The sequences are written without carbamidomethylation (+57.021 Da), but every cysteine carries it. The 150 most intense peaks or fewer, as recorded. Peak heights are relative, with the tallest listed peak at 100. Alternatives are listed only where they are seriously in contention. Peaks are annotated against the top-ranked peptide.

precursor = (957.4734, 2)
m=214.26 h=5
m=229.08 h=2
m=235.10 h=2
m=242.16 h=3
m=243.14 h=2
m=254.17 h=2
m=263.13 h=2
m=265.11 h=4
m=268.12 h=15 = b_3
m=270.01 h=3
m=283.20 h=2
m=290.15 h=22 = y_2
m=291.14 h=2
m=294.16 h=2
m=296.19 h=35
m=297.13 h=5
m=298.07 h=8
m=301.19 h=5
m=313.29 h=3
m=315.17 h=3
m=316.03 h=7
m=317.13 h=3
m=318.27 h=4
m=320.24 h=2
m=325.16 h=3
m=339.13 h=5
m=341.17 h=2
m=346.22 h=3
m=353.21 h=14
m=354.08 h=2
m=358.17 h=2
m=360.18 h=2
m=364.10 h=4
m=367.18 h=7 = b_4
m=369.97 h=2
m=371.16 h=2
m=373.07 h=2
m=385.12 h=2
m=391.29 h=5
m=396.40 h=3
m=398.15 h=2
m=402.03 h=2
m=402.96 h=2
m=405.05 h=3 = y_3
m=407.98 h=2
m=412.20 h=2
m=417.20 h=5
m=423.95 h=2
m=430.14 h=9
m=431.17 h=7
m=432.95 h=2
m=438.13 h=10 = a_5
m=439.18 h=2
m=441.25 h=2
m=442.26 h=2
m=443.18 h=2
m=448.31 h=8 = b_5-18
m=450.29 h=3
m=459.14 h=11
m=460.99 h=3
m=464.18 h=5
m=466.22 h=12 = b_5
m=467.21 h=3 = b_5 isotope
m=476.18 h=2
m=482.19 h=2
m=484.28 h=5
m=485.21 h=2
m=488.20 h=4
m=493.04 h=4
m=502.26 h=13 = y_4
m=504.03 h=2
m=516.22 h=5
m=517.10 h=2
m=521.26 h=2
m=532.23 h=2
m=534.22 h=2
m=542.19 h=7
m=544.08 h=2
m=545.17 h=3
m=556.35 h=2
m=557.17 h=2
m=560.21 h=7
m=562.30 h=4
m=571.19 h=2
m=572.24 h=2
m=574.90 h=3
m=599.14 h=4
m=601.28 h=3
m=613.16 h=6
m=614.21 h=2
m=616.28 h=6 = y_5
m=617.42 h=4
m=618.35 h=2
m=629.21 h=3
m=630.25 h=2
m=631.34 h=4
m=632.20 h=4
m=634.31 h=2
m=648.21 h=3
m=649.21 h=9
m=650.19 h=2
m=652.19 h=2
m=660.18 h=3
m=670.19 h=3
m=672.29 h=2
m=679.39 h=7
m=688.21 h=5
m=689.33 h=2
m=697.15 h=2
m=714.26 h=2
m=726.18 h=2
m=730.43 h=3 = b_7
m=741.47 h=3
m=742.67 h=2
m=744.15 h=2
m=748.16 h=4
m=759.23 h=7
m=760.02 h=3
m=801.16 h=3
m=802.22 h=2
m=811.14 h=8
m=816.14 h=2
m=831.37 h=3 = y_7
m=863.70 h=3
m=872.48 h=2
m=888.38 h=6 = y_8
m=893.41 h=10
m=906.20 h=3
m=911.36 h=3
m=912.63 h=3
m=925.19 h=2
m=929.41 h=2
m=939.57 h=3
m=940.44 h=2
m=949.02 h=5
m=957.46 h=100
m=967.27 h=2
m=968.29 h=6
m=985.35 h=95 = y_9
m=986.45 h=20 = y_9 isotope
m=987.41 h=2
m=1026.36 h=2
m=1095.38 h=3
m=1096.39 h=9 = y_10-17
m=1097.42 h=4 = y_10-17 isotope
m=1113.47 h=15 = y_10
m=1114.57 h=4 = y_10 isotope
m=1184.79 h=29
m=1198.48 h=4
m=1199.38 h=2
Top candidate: GIPVVYTAQPGSQNPDDR [99%]
Molecular formula: C82H128N24O29
Monoisotopic mass: 1912.9279 Da
Matched intensity: 30%
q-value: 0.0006
Protein match: Isochorismatase (dhbB, P45743)
Residues: 71-88
Peptide ends: one end was not made by the enzyme
Order taken from the database: G1-P3, Y6-T7, S12-Q13, D17-R18

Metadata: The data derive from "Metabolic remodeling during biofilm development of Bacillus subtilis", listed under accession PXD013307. Sample origin: Bacillus subtilis subsp. subtilis NCIB 3610 = ATCC 6051 = DSM 10. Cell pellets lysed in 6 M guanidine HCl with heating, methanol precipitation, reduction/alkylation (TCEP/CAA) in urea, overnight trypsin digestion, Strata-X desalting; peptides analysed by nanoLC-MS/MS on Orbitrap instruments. Digestion of the proteins employed trypsin. Fragmentation used: HCD. Low-resolution MS/MS; allow 0.5 m/z on fragment masses.